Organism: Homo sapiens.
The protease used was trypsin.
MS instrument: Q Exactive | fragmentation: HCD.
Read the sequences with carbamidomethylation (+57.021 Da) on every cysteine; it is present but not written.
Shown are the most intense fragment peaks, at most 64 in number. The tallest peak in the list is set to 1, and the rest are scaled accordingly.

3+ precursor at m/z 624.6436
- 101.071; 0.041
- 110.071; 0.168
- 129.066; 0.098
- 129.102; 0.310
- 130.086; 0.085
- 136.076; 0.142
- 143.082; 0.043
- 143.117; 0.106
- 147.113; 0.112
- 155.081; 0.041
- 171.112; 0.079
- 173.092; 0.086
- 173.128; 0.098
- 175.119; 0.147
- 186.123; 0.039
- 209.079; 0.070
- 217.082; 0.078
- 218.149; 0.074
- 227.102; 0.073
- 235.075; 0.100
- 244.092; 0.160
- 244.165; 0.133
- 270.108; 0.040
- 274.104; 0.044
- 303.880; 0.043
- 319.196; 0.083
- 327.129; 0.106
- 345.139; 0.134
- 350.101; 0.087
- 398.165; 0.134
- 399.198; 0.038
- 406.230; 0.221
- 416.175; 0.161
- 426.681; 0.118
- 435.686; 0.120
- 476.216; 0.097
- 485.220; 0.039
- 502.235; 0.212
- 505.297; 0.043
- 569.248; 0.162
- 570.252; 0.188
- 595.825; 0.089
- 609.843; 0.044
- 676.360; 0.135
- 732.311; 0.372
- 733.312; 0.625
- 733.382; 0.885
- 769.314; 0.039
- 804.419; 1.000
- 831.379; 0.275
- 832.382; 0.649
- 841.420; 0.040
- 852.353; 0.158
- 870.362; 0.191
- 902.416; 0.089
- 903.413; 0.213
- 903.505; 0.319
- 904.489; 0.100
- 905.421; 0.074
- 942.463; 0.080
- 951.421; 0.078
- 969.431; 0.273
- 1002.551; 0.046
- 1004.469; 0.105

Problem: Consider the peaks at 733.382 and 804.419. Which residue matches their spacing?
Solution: The difference is 71.037, which corresponds to alanine (A), residue mass 71.037.

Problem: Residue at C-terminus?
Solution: The residue is lysine (K).

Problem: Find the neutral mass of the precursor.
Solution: Mass (neutral) 1870.909 Da, computed as (m/z − 1.00728) × 3.

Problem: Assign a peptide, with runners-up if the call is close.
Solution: M(+15.99)SDAGKYTVVAGGNVSTAK
Confidence: 99%

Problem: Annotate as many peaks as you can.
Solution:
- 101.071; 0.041 AG-CO internal
- 110.071; 0.168 ?
- 129.066; 0.098 AG internal
- 129.102; 0.310 y1-H2O
- 130.086; 0.085 y1-NH3
- 136.076; 0.142 Imm-Y
- 143.082; 0.043 ?
- 143.117; 0.106 VA-CO internal
- 147.113; 0.112 y1
- 155.081; 0.041 TA-H2O internal
- 171.112; 0.079 VA internal
- 173.092; 0.086 TA internal
- 173.128; 0.098 ?
- 175.119; 0.147 ?
- 186.123; 0.039 GK internal
- 209.079; 0.070 ?
- 217.082; 0.078 ?
- 218.149; 0.074 y2
- 227.102; 0.073 ?
- 235.075; 0.100 b2
- 244.092; 0.160 DAG internal
- 244.165; 0.133 ?
- 270.108; 0.040 ?
- 274.104; 0.044 SDA internal
- 303.880; 0.043 ?
- 319.196; 0.083 y3
- 327.129; 0.106 ?
- 345.139; 0.134 ?
- 350.101; 0.087 b3
- 398.165; 0.134 ?
- 399.198; 0.038 ?
- 406.230; 0.221 y4
- 416.175; 0.161 ?
- 426.681; 0.118 b8-H2O^2+
- 435.686; 0.120 b8^2+
- 476.216; 0.097 b9-H2O^2+
- 485.220; 0.039 b9^2+
- 502.235; 0.212 ?
- 505.297; 0.043 y5
- 569.248; 0.162 ?
- 570.252; 0.188 ?
- 595.825; 0.089 ?
- 609.843; 0.044 ?
- 676.360; 0.135 y7
- 732.311; 0.372 ?
- 733.312; 0.625 ?
- 733.382; 0.885 y8
- 769.314; 0.039 b7
- 804.419; 1.000 y9
- 831.379; 0.275 ?
- 832.382; 0.649 ?
- 841.420; 0.040 ?
- 852.353; 0.158 b8-H2O
- 870.362; 0.191 b8
- 902.416; 0.089 ?
- 903.413; 0.213 ?
- 903.505; 0.319 ?
- 904.489; 0.100 ?
- 905.421; 0.074 ?
- 942.463; 0.080 ?
- 951.421; 0.078 b9-H2O
- 969.431; 0.273 b9
- 1002.551; 0.046 y11
- 1004.469; 0.105 ?

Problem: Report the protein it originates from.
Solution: Titin (TTN, Q8WZ42), residues 3121 to 3139.

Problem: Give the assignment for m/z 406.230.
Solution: The peak at m/z 406.230 is y4: the last 4 residues (STAK), charge 1+.

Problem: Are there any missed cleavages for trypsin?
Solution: It contains 1, located after K6.

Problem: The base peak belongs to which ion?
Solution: What appears at m/z 804.419 is y9, namely the last 9 residues (AGGNVSTAK), charge 1+.